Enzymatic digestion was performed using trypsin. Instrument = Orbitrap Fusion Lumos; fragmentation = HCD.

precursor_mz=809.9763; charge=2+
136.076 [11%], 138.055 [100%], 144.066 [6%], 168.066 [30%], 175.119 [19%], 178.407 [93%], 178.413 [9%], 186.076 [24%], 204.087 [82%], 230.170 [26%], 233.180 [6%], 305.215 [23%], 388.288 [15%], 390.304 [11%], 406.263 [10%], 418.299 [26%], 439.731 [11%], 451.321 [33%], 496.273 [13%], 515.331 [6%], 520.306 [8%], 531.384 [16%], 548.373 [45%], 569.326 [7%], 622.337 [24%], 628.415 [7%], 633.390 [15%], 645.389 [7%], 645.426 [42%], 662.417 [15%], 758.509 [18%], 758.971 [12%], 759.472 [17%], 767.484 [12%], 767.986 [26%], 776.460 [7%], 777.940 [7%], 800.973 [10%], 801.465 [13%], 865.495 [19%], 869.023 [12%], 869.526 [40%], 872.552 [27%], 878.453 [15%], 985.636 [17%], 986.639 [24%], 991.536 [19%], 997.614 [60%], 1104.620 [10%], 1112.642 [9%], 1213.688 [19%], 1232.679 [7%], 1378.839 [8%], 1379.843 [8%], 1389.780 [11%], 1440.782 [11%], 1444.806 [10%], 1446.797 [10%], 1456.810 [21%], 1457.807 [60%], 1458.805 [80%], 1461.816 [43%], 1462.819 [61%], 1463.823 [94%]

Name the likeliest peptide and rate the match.
[TMTpro]-TTDQQLIQVIR 0.99

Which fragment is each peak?
* 175.12 = y(1)
* 305.22 = intact tag
* 406.26 = b(1)
* 515.33 = y(4)
* 622.34 = b(3)
* 628.42 = y(5)
* 800.97 = p-H2O++
* 801.47 = p-NH3++
* 878.45 = b(5)
* 991.54 = b(6)
* 997.61 = y(8)
* 1104.62 = b(7)
* 1112.64 = y(9)
* 1213.69 = y(10)
* 1232.68 = b(8)